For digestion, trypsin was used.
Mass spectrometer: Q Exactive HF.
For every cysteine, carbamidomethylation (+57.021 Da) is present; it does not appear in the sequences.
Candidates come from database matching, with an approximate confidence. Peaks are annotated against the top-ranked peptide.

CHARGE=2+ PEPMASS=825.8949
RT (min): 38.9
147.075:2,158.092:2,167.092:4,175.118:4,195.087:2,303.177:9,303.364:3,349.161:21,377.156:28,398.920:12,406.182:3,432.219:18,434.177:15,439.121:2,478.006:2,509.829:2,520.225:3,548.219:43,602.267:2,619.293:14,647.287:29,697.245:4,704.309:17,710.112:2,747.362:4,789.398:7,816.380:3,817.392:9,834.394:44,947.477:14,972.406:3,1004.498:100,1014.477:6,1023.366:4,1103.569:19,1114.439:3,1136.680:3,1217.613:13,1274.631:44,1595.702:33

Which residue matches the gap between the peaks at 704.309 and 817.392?
Spacing 113.083 -> leucine or isoleucine (L/I), residue mass 113.084.

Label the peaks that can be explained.
175.118 y1 | 303.177 y3 | 432.219 y4 | 747.362 y7 | 834.394 y8 | 947.477 y9 | 1004.498 y10 | 1103.569 y11 | 1217.613 y12 | 1274.631 y13 | 377.156 b4 | 434.177 b5 | 548.219 b6 | 647.287 b7 | 704.309 b8 | 817.392 b9 | 158.092 y1-NH3 | 816.380 y8-H2O | 349.161 a4 | 406.182 a5 | 520.225 a6 | 619.293 a7 | 789.398 a9 | 167.092 internal-GH-CO | 195.087 internal-GH

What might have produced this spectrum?
(pyro)-QAGHGNVGISVTDEAGR (0.99)